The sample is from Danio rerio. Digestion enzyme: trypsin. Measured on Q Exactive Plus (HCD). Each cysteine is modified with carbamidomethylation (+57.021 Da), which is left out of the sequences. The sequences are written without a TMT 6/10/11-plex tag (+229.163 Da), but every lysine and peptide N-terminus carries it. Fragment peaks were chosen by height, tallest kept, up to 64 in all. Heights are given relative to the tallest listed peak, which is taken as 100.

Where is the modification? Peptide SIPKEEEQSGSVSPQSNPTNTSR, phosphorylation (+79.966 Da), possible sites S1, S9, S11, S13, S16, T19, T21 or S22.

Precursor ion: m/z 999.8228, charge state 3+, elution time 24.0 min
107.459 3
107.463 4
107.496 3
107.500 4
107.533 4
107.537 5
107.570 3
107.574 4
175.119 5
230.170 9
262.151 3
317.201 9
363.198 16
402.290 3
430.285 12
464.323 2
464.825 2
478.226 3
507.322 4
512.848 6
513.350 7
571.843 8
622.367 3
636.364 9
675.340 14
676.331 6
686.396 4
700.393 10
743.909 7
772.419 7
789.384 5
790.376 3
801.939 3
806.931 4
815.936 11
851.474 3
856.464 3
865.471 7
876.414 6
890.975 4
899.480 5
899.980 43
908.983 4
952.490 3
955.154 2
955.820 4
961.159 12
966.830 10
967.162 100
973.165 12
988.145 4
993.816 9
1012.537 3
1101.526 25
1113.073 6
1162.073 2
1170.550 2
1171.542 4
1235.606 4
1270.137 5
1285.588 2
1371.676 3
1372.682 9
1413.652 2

S13 is the site: SIPKEEEQSGSVS(+79.97)PQSNPTNTSR. Compatible with b11²⁺ at 815.936 and b12²⁺ at 865.471: S13. Not compatible: S11. The modification must be on S13, not on S16, to fit y8 at 876.414 and y10 at 1101.526. b9²⁺ at 743.909, b10²⁺ at 772.419 and b11²⁺ at 815.936 will fit S13 but will not fit S9.

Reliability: 0.95
Fragment ions: y1 = 175.12; tag ion = 230.17; y2 = 262.15; b1 = 317.20; y3 = 363.20; a2 = 402.29; b2 = 430.29; b5²⁺ = 507.32; b6²⁺ = 571.84; b7²⁺ = 636.36; y6 = 675.34; b8²⁺ = 700.39; b9²⁺ = 743.91; b10²⁺ = 772.42; y7 = 789.38; b11-H2O²⁺ = 806.93; b11²⁺ = 815.94; b12-H2O²⁺ = 856.46; b12²⁺ = 865.47; y8 = 876.41; b13-H3PO4²⁺ = 899.98; parent-H3PO4³⁺ = 967.16; parent-H2O³⁺ = 993.82; b15-H3PO4²⁺ = 1012.54; y10 = 1101.53; b17-H3PO4²⁺ = 1113.07; y11-H3PO4 = 1170.55; y21-H3PO4²⁺ = 1235.61